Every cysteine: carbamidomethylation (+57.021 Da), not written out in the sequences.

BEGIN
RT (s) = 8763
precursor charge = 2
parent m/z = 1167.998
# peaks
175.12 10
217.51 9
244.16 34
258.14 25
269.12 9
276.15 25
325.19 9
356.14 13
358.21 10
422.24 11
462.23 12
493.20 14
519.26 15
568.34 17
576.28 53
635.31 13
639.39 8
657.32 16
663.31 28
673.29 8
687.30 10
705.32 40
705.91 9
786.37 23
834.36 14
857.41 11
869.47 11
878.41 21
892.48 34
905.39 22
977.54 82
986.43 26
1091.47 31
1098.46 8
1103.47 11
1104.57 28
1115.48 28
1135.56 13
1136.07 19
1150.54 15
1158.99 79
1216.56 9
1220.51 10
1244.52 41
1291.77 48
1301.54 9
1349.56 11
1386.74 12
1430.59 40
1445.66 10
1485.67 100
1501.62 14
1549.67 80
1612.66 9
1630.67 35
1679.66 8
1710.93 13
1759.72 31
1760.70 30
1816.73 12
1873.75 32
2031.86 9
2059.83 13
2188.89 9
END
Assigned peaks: 276.15 [y2] | 462.23 [y3] | 519.26 [y4] | 576.28 [y5] | 705.32 [y6] | 834.36 [y7] | 905.39 [y8] | 1091.47 [y10] | 1220.51 [y11] | 1349.56 [y12] | 1103.47 [y19++] | 657.32 [b5] | 786.37 [b6] | 857.41 [b7] | 986.43 [b8] | 1115.48 [b9] | 1244.52 [b10] | 1301.54 [b11] | 1430.59 [b12] | 1501.62 [b13] | 1630.67 [b14] | 1759.72 [b15] | 1816.73 [b16] | 1873.75 [b17] | 2059.83 [b18] | 2188.89 [b19] | 258.14 [y2-H2O] | 687.30 [y6-H2O] | 2031.86 [y18-H2O] | 269.12 [b2-NH3] | 1098.46 [b9-NH3] | 1612.66 [b14-H2O] | 1158.99 [precursor-H2O++]
Proposed sequence: ERIEEEAEEEGEAEEGGWEK
ID confidence: 99%
Not ruled out: n/a
Modified residues: none
Theoretical neutral mass: 2333.9772 Da
Intensity explained: 50%
Protein: Eukaryotic translation initiation factor 3 subunit C (eif3c, Q6PFQ2)
Protein's organism: Danio rerio
Stretches of unproven order: R2-E5

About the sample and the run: The sample is from Danio rerio. TCA precipitation, PreOmics iST tryptic digestion, C18 nanoLC (180 min gradient), Q Exactive Plus DDA top10 positive mode, label-free spectral counts. Peptides were produced with trypsin as the protease.